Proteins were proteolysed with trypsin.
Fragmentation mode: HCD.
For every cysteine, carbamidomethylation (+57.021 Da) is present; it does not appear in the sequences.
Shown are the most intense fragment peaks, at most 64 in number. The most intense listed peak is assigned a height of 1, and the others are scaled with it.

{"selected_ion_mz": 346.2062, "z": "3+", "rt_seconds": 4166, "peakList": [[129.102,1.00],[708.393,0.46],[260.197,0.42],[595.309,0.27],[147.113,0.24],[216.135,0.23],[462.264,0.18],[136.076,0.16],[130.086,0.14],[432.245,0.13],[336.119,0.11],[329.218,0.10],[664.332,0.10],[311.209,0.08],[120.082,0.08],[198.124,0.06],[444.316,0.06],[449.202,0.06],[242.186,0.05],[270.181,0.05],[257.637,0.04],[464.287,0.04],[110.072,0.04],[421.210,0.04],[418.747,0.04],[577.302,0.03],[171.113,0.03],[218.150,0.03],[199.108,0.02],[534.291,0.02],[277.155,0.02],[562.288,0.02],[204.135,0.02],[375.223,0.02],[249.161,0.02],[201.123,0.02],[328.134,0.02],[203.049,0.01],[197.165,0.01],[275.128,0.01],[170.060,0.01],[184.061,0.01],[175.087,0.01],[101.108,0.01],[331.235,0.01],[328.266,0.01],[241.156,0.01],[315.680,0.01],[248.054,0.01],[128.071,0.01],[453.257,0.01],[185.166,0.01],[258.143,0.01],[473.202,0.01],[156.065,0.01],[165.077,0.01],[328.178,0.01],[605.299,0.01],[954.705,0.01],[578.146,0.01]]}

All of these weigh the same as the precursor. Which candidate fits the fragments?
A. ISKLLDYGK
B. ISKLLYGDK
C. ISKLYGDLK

C (ISKLYGDLK). b and y ions matched: 8 for A, 7 for B and 10 for C.

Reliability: 99%
Peaks accounted for:
m/z 101.108: imm K
m/z 129.102: y1-H2O+
m/z 130.086: y1-NH3+
m/z 136.076: imm Y
m/z 147.113: y1+
m/z 198.124: internal-SK-H2O
m/z 201.123: b2+
m/z 216.135: internal-SK
m/z 242.186: y2-H2O+
m/z 249.161: internal-LY-CO
m/z 260.197: y2+
m/z 277.155: internal-LY
m/z 311.209: b3-H2O+
m/z 329.218: b3+
m/z 336.119: internal-YGD
m/z 375.223: y3+
m/z 418.747: y7++
m/z 432.245: y4+
m/z 449.202: internal-LYGD
m/z 453.257: y8-H2O++
m/z 462.264: y8++
m/z 577.302: y5-H2O+
m/z 595.309: y5+
m/z 708.393: y6+